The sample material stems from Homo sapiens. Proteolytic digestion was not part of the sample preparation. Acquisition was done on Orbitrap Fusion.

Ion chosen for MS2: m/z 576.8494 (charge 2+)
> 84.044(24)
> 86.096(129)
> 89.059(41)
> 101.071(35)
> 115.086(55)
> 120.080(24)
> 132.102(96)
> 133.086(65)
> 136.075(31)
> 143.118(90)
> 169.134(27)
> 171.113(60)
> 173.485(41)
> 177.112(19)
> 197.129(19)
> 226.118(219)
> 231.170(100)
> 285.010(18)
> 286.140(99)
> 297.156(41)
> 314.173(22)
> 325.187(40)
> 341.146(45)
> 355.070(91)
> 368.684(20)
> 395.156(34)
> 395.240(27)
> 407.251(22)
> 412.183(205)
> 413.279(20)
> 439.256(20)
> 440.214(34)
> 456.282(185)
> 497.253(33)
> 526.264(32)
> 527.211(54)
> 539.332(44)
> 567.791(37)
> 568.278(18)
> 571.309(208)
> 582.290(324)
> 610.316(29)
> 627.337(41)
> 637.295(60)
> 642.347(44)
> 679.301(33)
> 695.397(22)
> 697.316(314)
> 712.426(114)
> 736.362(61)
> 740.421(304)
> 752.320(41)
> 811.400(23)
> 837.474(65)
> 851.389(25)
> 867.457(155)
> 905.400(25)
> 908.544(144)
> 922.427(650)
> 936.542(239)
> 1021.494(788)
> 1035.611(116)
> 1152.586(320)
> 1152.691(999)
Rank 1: RLHYGLPVVV
Match confidence: 0.90
Alternative assignments: none close
Modifications: none | Calculated monoisotopic mass: 1151.6815 Da | Explained intensity: 31% | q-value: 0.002 | Source protein: Catenin beta-1 (CTNNB1, P35222) | Location: 486-495 | Species: Homo sapiens | Neutral mass: 1151.684 Da | Residues the ladder does not order: R1-H3, Y4-G5
Assignments: {"p": 1152.691, "b6": 740.421, "b8": 936.542, "a8": 908.544, "imm L/I": 86.096, "b9": 1035.611, "a6": 712.426, "b7": 837.474, "b5": 627.337, "imm Y": 136.075, "b5-17": 610.316, "b3": 407.251, "b5(2+)": 314.173, "y4": 413.279}
Probable co-eluting peptide: GLDPQADPQVL (2+), giving y1 132.102, b2 171.113, y2 231.170, b3 286.140, y4 456.282, y5 571.309, b6 582.290, y6 642.347, b7 697.316, y8 867.457, b9 922.427, b10 1021.494